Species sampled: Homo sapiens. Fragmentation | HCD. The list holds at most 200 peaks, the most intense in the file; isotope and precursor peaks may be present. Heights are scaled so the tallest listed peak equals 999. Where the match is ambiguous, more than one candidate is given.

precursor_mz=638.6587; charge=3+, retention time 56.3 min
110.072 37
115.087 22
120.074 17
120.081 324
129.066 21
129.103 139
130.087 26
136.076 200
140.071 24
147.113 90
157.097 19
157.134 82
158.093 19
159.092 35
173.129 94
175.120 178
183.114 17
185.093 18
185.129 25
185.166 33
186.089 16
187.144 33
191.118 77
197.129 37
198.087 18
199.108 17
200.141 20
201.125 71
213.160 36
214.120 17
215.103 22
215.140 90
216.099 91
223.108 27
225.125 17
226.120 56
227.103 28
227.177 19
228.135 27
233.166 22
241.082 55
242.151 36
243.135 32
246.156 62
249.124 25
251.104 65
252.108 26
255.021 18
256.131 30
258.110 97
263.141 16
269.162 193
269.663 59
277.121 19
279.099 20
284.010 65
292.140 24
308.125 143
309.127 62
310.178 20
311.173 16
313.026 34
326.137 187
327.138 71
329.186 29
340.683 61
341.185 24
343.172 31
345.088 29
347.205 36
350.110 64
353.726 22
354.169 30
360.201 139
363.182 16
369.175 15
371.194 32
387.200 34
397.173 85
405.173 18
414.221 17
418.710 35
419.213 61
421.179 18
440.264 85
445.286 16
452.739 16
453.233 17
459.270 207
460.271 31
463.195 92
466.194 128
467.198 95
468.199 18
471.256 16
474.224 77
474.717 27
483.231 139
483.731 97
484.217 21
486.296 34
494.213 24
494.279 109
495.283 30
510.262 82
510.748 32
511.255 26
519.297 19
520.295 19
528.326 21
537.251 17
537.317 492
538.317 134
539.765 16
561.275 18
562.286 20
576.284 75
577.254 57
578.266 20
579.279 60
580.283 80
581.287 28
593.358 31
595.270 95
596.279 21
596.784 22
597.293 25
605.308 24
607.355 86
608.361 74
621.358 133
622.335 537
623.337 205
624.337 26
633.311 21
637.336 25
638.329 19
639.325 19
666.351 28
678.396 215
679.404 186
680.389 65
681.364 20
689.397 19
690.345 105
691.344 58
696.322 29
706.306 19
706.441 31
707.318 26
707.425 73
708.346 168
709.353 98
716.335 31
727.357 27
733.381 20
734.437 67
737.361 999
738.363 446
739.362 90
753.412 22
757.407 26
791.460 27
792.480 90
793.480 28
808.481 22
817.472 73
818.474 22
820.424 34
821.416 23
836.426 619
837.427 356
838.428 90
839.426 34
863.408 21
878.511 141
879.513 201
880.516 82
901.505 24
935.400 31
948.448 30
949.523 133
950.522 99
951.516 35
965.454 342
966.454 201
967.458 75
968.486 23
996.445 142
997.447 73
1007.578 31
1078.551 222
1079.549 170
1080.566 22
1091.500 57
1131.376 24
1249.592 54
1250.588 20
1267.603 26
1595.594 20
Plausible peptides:
* GPHAMTIQELVDYVNAR (99%)
Modifications: none
Molecular formula: C83H132N24O26S
Calculated monoisotopic mass: 1912.9465 Da
Share of listed intensity explained: 49%
Protein: Tyrosine-protein phosphatase non-receptor type 9 (PTPN9, P43378)
Residues: 282-298
Precursor neutral mass: 1912.954 Da
Order not shown by the fragments: G1-H3, M5-T6
What each peak is:
175.120: y1
246.156: y2
360.201: y3
459.270: y4
622.335: y5
737.361: y6
836.426: y7
949.523: y8
292.140: b3
363.182: b4
595.270: b6
708.346: b7
418.710: b8²⁺
965.454: b9
483.231: b9²⁺
1078.551: b10
158.093: y1-NH3
343.172: y3-NH3
605.308: y5-NH3
577.254: b6-H2O
690.345: b7-H2O
474.224: b9-H2O²⁺
474.717: b9-NH3²⁺
185.166: LV-CO internal
186.089: NA internal
187.144: TI-CO internal
197.129: TI-H2O internal
213.160: LV internal
214.120: VN internal
215.103: VD internal
215.140: TI internal
225.125: EL-H2O internal
242.151: IQ internal
243.135: EL internal
251.104: DY-CO internal
258.110: QE internal
263.141: YV internal
279.099: DY internal
371.194: IQE internal
110.072: immonium H
136.076: immonium Y
252.108: DY-CO internal 13C
460.271: y4 13C
483.731: b9²⁺ 13C
596.279: b6 13C
623.337: y5 13C
624.337: y5 13C2
691.344: b7-H2O 13C
709.353: b7 13C
738.363: y6 13C
739.362: y6 13C2
837.427: y7 13C
838.428: y7 13C2
839.426: y7 13C3
950.522: y8 13C
966.454: b9 13C
967.458: b9 13C2
1079.549: b10 13C